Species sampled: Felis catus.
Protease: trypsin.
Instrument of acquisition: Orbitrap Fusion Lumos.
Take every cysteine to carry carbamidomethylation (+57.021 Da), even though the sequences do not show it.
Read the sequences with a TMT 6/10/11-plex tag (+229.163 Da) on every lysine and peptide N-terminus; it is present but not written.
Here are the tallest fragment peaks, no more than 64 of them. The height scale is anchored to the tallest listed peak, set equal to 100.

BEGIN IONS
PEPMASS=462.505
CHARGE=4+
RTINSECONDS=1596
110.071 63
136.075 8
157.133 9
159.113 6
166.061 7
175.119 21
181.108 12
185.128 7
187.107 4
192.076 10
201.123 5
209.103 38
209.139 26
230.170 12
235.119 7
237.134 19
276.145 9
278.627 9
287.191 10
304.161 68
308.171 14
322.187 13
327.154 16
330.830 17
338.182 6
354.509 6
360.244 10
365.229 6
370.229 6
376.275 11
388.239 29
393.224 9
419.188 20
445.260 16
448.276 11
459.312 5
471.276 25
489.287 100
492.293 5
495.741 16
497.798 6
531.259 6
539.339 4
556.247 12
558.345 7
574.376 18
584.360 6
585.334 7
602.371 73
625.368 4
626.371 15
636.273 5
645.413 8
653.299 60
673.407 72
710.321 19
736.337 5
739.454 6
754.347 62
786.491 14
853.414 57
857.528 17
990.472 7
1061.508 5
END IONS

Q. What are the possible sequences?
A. GTTLALAHVTPHDER (near certain)

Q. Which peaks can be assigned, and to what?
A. [(489.29, "b3"), (602.37, "b4"), (673.41, "b5"), (304.16, "y2"), (110.07, "imm H"), (754.35, "y6"), (653.30, "y5"), (853.41, "y7"), (209.10, "internal AH"), (388.24, "b2"), (209.14, "internal HV-CO"), (471.28, "b3-H2O"), (175.12, "y1"), (419.19, "y3"), (237.13, "internal HV"), (574.38, "a4"), (330.83, "y8+++"), (857.53, "b7"), (495.74, "y8++"), (327.15, "y5++"), (308.17, "internal AHV"), (786.49, "b6"), (322.19, "internal LAH"), (556.25, "y4"), (230.17, "tag ion"), (181.11, "internal AH-CO"), (360.24, "a2"), (287.19, "b1"), (278.63, "y4++"), (157.13, "internal LA-CO"), (393.22, "internal ALAH"), (645.41, "a5"), (185.13, "internal LA"), (990.47, "y8"), (235.12, "internal PH"), (584.36, "b4-H2O"), (497.80, "b8++"), (531.26, "y9++"), (338.18, "internal HVT"), (370.23, "b2-H2O"), (354.51, "y9+++"), (736.34, "y6-H2O"), (636.27, "y5-NH3"), (201.12, "internal VT"), (1061.51, "y9")]

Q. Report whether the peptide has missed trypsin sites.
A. There are none.

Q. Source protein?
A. Melanoma cell adhesion molecule (MCAM, A0ABI7YS27), residues 276 to 290.